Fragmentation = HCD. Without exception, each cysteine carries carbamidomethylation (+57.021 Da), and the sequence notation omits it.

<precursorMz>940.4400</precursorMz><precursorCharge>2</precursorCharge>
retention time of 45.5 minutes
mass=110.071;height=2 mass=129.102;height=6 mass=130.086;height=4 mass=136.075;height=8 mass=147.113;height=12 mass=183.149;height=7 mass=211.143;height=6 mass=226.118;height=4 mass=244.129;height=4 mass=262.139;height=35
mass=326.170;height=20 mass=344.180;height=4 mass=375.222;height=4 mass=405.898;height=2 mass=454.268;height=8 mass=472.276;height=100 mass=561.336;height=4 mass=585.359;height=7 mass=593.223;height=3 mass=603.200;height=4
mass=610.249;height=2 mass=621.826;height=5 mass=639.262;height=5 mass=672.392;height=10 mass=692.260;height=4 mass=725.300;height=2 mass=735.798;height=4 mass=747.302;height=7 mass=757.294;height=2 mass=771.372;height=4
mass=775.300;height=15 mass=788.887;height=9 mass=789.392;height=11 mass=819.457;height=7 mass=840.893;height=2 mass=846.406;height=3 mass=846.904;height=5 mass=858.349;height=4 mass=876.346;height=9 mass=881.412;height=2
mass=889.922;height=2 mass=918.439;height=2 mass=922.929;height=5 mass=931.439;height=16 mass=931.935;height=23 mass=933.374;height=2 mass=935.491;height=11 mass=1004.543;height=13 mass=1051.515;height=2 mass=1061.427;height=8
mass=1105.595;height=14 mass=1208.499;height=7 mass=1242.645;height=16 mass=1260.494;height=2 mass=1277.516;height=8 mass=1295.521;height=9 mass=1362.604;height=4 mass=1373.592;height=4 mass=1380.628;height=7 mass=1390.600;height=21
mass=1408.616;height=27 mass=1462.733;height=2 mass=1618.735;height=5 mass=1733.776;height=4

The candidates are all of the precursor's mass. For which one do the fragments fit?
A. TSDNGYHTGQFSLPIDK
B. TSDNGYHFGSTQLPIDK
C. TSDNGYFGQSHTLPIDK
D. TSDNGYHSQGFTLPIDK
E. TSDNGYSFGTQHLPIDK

It's A: TSDNGYHTGQFSLPIDK.

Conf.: very strong
Labelled peaks: [(110.071, "Imm-H"), (129.102, "y1-H2O"), (130.086, "y1-NH3"), (136.075, "Imm-Y"), (147.113, "y1"), (183.149, "int. LP-CO"), (211.143, "int. LP"), (244.129, "y2-H2O"), (262.139, "y2"), (326.170, "int. PID"), (375.222, "y3"), (454.268, "y4-H2O"), (472.276, "y4"), (585.359, "y5"), (621.826, "y11^2"), (639.262, "b12-H2O^2"), (672.392, "y6"), (747.302, "a7"), (757.294, "b7-H2O"), (775.300, "b7"), (788.887, "y14^2"), (789.392, "y14^2 13C"), (819.457, "y7"), (846.406, "y15^2"), (846.904, "y15^2 13C"), (858.349, "b8-H2O"), (876.346, "b8"), (881.412, "y16-NH3^2"), (889.922, "y16^2"), (931.439, "prec-H2O^2"), (931.935, "prec-NH3^2"), (933.374, "b9"), (1004.543, "y9"), (1061.427, "b10"), (1105.595, "y10"), (1208.499, "b11"), (1242.645, "y11"), (1277.516, "b12-H2O"), (1295.521, "b12"), (1390.600, "b13-H2O"), (1408.616, "b13"), (1462.733, "y13"), (1618.735, "b15"), (1733.776, "b16")]